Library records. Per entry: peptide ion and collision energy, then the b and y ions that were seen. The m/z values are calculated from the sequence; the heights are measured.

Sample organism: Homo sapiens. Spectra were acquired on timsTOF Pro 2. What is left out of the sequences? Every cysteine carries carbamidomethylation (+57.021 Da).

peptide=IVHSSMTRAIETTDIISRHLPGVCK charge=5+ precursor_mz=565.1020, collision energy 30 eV
{"mz": 350.22, "int": 406} "b3";{"mz": 406.21, "int": 261} "y3";{"mz": 463.23, "int": 362} "y4";{"mz": 492.26, "int": 478} "b9(2+)";{"mz": 524.28, "int": 391} "b5"
{"mz": 527.28, "int": 1000} "y9(2+)";{"mz": 560.29, "int": 696} "y5";{"mz": 583.83, "int": 681} "y10(2+)";{"mz": 613.32, "int": 783} "b11(2+)";{"mz": 640.37, "int": 416} "y11(2+)"
{"mz": 673.37, "int": 275} "y6";{"mz": 697.88, "int": 435} "y12(2+)";{"mz": 714.37, "int": 623} "b13(2+)";{"mz": 748.41, "int": 396} "y13(2+)";{"mz": 771.88, "int": 314} "b14(2+)"
{"mz": 810.43, "int": 256} "y7";{"mz": 1006.53, "int": 478} "b18(2+)";{"mz": 1166.65, "int": 266} "y10"

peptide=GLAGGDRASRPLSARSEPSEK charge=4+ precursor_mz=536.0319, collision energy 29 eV
{"mz": 276.16, "int": 430} "y2";{"mz": 363.19, "int": 282} "y3";{"mz": 460.24, "int": 676} "y4";{"mz": 471.22, "int": 634} "b6";{"mz": 471.25, "int": 782} "b10(2+)"
{"mz": 519.78, "int": 1000} "b11(2+)";{"mz": 600.81, "int": 930} "y11(2+)";{"mz": 676.31, "int": 373} "y6";{"mz": 698.36, "int": 789} "b8";{"mz": 990.49, "int": 303} "y9"
{"mz": 1200.62, "int": 486} "y11"

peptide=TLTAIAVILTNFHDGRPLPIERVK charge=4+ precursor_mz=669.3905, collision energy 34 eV
{"mz": 215.14, "int": 508} "b2";{"mz": 316.19, "int": 766} "b3";{"mz": 387.22, "int": 710} "b4";{"mz": 554.35, "int": 895} "y9(2+)";{"mz": 582.86, "int": 766} "y10(2+)"
{"mz": 640.38, "int": 927} "y11(2+)";{"mz": 670.41, "int": 314} "b7";{"mz": 708.91, "int": 1000} "y12(2+)";{"mz": 741.46, "int": 831} "y6";{"mz": 839.46, "int": 975} "y14(2+)"
{"mz": 889.99, "int": 556} "y15(2+)";{"mz": 946.53, "int": 951} "y16(2+)";{"mz": 951.60, "int": 589} "y8";{"mz": 967.55, "int": 992} "b18(2+)";{"mz": 1003.07, "int": 484} "y17(2+)"
{"mz": 1052.60, "int": 927} "y18(2+)";{"mz": 1088.12, "int": 629} "y19(2+)"

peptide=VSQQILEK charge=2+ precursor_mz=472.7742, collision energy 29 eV
{"mz": 276.16, "int": 279} "y2";{"mz": 389.24, "int": 398} "y3";{"mz": 443.22, "int": 237} "b4";{"mz": 502.32, "int": 213} "y4";{"mz": 630.38, "int": 220} "y5"
{"mz": 669.39, "int": 227} "b6";{"mz": 758.44, "int": 490} "y6";{"mz": 798.44, "int": 98} "b7";{"mz": 845.47, "int": 1000} "y7"

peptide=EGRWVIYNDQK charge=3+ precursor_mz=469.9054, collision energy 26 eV
{"mz": 390.20, "int": 183} "y3";{"mz": 504.24, "int": 765} "y4";{"mz": 529.25, "int": 1000} "b4";{"mz": 611.32, "int": 513} "y9(2+)";{"mz": 628.32, "int": 356} "b5"
{"mz": 639.83, "int": 635} "y10(2+)";{"mz": 667.30, "int": 626} "y5";{"mz": 741.40, "int": 843} "b6";{"mz": 780.39, "int": 539} "y6";{"mz": 879.46, "int": 783} "y7"

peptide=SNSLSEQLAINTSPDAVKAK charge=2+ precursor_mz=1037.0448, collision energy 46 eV
{"mz": 728.43, "int": 1000} "y7";{"mz": 930.45, "int": 589} "b9";{"mz": 1030.55, "int": 889} "y10";{"mz": 1043.54, "int": 578} "b10";{"mz": 1214.67, "int": 1000} "y12"
{"mz": 1258.63, "int": 689} "b12"

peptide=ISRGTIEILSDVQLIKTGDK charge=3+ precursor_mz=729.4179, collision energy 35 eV
{"mz": 379.21, "int": 190} "b7(2+)";{"mz": 420.21, "int": 1000} "y4";{"mz": 435.76, "int": 726} "b8(2+)";{"mz": 451.77, "int": 682} "y8(2+)";{"mz": 492.30, "int": 140} "b9(2+)"
{"mz": 501.30, "int": 637} "y9(2+)";{"mz": 535.81, "int": 687} "b10(2+)";{"mz": 548.30, "int": 464} "y5";{"mz": 558.82, "int": 547} "y10(2+)";{"mz": 593.33, "int": 425} "b11(2+)"
{"mz": 628.38, "int": 625} "b6";{"mz": 642.86, "int": 698} "b12(2+)";{"mz": 658.87, "int": 542} "y12(2+)";{"mz": 661.39, "int": 503} "y6";{"mz": 706.89, "int": 497} "b13(2+)"
{"mz": 757.42, "int": 380} "b7";{"mz": 774.47, "int": 637} "y7";{"mz": 870.50, "int": 938} "b8";{"mz": 902.53, "int": 212} "y8";{"mz": 963.06, "int": 497} "b18(2+)"
{"mz": 983.59, "int": 268} "b9";{"mz": 1001.60, "int": 715} "y9";{"mz": 1020.57, "int": 508} "b19(2+)";{"mz": 1070.62, "int": 665} "b10";{"mz": 1116.63, "int": 335} "y10"
{"mz": 1185.65, "int": 525} "b11";{"mz": 1203.66, "int": 475} "y11";{"mz": 1284.72, "int": 352} "b12";{"mz": 1316.74, "int": 369} "y12"

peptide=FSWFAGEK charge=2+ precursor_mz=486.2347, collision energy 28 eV
{"mz": 333.18, "int": 259} "y3";{"mz": 404.21, "int": 232} "y4";{"mz": 421.19, "int": 261} "b3";{"mz": 551.28, "int": 1000} "y5";{"mz": 737.36, "int": 786} "y6"
{"mz": 824.39, "int": 598} "y7"

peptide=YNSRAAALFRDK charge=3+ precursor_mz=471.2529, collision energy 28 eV
{"mz": 418.24, "int": 697} "y3";{"mz": 565.31, "int": 562} "y4";{"mz": 567.82, "int": 551} "y10(2+)";{"mz": 624.84, "int": 1000} "y11(2+)";{"mz": 633.32, "int": 778} "b11(2+)"
{"mz": 663.32, "int": 330} "b6";{"mz": 678.39, "int": 465} "y5";{"mz": 734.36, "int": 292} "b7";{"mz": 749.43, "int": 249} "y6";{"mz": 820.47, "int": 281} "y7"
{"mz": 891.50, "int": 535} "y8"

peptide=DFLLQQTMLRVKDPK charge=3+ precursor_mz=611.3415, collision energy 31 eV
{"mz": 244.17, "int": 292} "y2";{"mz": 263.10, "int": 340} "b2";{"mz": 359.19, "int": 204} "y3";{"mz": 376.19, "int": 276} "b3";{"mz": 487.29, "int": 131} "y4"
{"mz": 489.27, "int": 164} "b4";{"mz": 493.79, "int": 219} "y8(2+)";{"mz": 544.32, "int": 233} "y9(2+)";{"mz": 586.36, "int": 50} "y5";{"mz": 608.35, "int": 456} "y10(2+)"
{"mz": 672.38, "int": 893} "y11(2+)";{"mz": 673.37, "int": 321} "b11(2+)";{"mz": 728.92, "int": 1000} "y12(2+)";{"mz": 737.42, "int": 290} "b12(2+)";{"mz": 742.46, "int": 207} "y6"
{"mz": 785.46, "int": 679} "y13(2+)";{"mz": 794.93, "int": 211} "b13(2+)";{"mz": 855.54, "int": 138} "y7";{"mz": 977.48, "int": 161} "b8";{"mz": 1087.63, "int": 176} "y9"
{"mz": 1215.69, "int": 228} "y10";{"mz": 1345.73, "int": 152} "b11"

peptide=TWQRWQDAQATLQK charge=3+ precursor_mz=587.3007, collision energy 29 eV
{"mz": 288.13, "int": 451} "b2";{"mz": 344.70, "int": 449} "y6(2+)";{"mz": 379.69, "int": 302} "b5(2+)";{"mz": 388.26, "int": 218} "y3";{"mz": 416.19, "int": 280} "b3"
{"mz": 443.72, "int": 213} "b6(2+)";{"mz": 489.30, "int": 138} "y4";{"mz": 501.23, "int": 451} "b7(2+)";{"mz": 536.75, "int": 200} "b8(2+)";{"mz": 560.34, "int": 397} "y5"
{"mz": 572.29, "int": 195} "b4";{"mz": 600.78, "int": 256} "b9(2+)";{"mz": 636.30, "int": 56} "b10(2+)";{"mz": 672.85, "int": 292} "y11(2+)";{"mz": 688.40, "int": 256} "y6"
{"mz": 736.88, "int": 1000} "y12(2+)";{"mz": 758.37, "int": 241} "b5";{"mz": 759.44, "int": 210} "y7";{"mz": 829.92, "int": 246} "y13(2+)";{"mz": 874.46, "int": 218} "y8"
{"mz": 886.43, "int": 177} "b6";{"mz": 1001.46, "int": 110} "b7";{"mz": 1002.52, "int": 105} "y9";{"mz": 1072.50, "int": 161} "b8";{"mz": 1200.55, "int": 205} "b9"
{"mz": 1271.59, "int": 108} "b10"

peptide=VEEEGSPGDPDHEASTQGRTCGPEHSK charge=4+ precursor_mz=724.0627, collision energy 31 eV
{"mz": 229.12, "int": 673} "b2";{"mz": 371.20, "int": 735} "y3";{"mz": 487.20, "int": 653} "b4";{"mz": 544.22, "int": 395} "b5";{"mz": 631.26, "int": 313} "b6"
{"mz": 758.35, "int": 823} "y14(2+)";{"mz": 819.33, "int": 299} "b16(2+)";{"mz": 822.87, "int": 626} "y15(2+)";{"mz": 891.40, "int": 1000} "y16(2+)";{"mz": 900.36, "int": 469} "b9"
{"mz": 997.44, "int": 884} "y18(2+)";{"mz": 1083.47, "int": 619} "y20(2+)";{"mz": 1131.99, "int": 721} "y21(2+)";{"mz": 1175.51, "int": 660} "y22(2+)";{"mz": 1204.02, "int": 626} "y23(2+)"